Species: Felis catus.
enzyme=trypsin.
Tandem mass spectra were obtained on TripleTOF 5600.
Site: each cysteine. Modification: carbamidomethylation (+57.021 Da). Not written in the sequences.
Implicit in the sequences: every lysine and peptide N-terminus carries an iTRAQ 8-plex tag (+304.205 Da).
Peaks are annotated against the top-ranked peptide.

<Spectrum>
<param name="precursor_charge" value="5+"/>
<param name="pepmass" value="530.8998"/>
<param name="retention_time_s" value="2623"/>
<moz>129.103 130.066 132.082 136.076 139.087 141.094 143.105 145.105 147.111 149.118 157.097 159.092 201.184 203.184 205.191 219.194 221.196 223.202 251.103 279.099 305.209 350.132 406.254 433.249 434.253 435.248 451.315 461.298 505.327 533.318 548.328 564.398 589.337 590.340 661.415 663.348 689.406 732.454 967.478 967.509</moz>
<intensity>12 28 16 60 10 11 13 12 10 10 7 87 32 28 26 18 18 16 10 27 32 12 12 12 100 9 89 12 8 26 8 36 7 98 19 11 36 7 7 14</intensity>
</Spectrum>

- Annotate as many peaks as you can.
  y(1) +K at 451.315, y(2) +L at 564.398, b(1) +E at 434.253, b(2) +V at 533.318, b(3) +G at 590.340, b(4) +V at 689.406, a(1) at 406.254, a(2) at 505.327, a(4) at 661.415, int(VG) at 157.097, int(YDA) at 350.132, int(KD) at 548.328, int(DALK) at 732.454, imm(Y) at 136.076, imm(W) at 159.092, tag ion at 305.209

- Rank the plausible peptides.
  EVGVYDALKDDSWLK - 0.99

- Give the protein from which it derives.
  Malate dehydrogenase, cytoplasmic (MDH1, Q7YRU4), residues 206 to 220.

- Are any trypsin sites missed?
  It contains 1, located after K9.

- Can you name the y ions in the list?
  y1 and y2.

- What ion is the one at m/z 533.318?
  You are looking at b(2) at m/z 533.318, which corresponds to the first 2 residues (EV), charge 1+.